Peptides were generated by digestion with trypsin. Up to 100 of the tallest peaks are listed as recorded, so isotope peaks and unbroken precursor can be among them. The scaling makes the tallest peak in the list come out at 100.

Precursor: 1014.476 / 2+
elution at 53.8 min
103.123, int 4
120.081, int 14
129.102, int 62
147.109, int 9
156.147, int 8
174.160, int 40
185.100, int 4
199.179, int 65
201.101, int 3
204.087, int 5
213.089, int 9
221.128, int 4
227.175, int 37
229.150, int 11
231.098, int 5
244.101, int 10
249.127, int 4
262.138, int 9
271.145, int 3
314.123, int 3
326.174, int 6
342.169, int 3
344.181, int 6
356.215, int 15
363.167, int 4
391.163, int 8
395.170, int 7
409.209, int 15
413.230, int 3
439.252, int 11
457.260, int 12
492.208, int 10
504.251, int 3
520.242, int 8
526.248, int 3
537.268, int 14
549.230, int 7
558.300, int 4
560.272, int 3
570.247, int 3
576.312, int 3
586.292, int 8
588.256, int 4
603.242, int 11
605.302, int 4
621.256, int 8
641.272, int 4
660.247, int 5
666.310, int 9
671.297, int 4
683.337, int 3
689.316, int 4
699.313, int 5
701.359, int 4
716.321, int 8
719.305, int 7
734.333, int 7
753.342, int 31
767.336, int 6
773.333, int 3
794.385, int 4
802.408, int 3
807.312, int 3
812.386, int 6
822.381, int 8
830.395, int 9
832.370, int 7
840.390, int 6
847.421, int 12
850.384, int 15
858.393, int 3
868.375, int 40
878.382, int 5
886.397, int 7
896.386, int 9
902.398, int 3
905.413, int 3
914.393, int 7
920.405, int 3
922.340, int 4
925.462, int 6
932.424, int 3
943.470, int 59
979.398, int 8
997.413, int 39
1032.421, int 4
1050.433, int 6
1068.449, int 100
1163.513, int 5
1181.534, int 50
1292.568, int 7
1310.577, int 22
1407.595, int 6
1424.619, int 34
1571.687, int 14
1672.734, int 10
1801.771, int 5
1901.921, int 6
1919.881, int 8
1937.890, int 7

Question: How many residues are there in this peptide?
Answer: It has 17 residues.

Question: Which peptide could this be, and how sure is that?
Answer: LIETFNEIAEDSEQFDK (firm, 99%)

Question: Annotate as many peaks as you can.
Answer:
120.081 F immonium
129.102 y1-18
199.179 a2
213.089 internal ET-18
227.175 b2
231.098 internal ET
262.138 y2
344.181 internal IET
356.215 b3
363.167 internal TFN
391.163 internal FNE
409.209 y3
439.252 b4-18
492.208 internal ETFN
520.242 y4-17
537.268 y4
666.310 y5
753.342 y6
830.395 b7-17
847.421 b7
868.375 y7
943.470 b8-17
979.398 y8-18
997.413 y8
1050.433 y9-18
1068.449 y9
1163.513 y10-18
1181.534 y10
1292.568 y11-18
1310.577 y11
1407.595 y12-17
1424.619 y12
1571.687 y13
1672.734 y14
1801.771 y15

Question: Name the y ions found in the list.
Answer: y2, y3, y4, y5, y6, y7, y8, y9, y10, y11, y12, y13, y14 and y15.

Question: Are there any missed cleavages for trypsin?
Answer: No site was missed.

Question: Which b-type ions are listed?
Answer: b2, b3 and b7.